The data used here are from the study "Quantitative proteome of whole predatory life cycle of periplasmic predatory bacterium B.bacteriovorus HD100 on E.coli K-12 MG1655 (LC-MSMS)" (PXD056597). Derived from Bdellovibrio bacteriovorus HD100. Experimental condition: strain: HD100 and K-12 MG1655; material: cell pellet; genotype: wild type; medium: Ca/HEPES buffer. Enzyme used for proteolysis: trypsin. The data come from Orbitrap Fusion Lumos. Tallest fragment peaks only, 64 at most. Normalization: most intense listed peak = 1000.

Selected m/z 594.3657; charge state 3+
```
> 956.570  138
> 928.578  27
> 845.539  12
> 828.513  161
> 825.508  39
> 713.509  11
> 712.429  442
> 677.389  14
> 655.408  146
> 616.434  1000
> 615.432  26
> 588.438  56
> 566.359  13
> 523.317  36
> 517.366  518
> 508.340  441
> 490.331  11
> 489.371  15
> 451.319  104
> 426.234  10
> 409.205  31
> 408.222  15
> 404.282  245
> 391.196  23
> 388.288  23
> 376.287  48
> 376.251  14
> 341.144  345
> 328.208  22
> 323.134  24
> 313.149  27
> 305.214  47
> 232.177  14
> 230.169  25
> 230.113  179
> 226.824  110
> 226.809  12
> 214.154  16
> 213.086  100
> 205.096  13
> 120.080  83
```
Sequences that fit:
1) [+304.2071]-VIVPDQIGFGK[+304.2071] (confidence 0.99)
Explained intensity: 86%; Cleavages seen: 9 of 10; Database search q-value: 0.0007; Source protein: Probable hydrolytic enzyme (Bd0873, Q6MPI1); Species: Bdellovibrio bacteriovorus; Precursor neutral mass: 1780.075 Da
Fragment assignments:
```
> 956.570  138 [b(6)]
> 928.578  27 [a(6)]
> 845.539  12 [?]
> 828.513  161 [b(5)]
> 825.508  39 [y(5)]
> 713.509  11 [?]
> 712.429  442 [y(4)]
> 677.389  14 [?]
> 655.408  146 [y(3)]
> 616.434  1000 [b(3)]
> 615.432  26 [?]
> 588.438  56 [a(3)]
> 566.359  13 [?]
> 523.317  36 [?]
> 517.366  518 [b(2)]
> 508.340  441 [y(2)]
> 490.331  11 [y(2)-H2O]
> 489.371  15 [a(2)]
> 451.319  104 [y(1)]
> 426.234  10 [?]
> 409.205  31 [?]
> 408.222  15 [?]
> 404.282  245 [b(1)]
> 391.196  23 [?]
> 388.288  23 [?]
> 376.287  48 [a(1)]
> 376.251  14 [?]
> 341.144  345 [internal-PDQ]
> 328.208  22 [y(3)²⁺]
> 323.134  24 [?]
> 313.149  27 [?]
> 305.214  47 [intact tag]
> 232.177  14 [?]
> 230.169  25 [?]
> 230.113  179 [?]
> 226.824  110 [?]
> 226.809  12 [?]
> 214.154  16 [?]
> 213.086  100 [internal-PD]
> 205.096  13 [internal-GF]
> 120.080  83 [F immonium]
```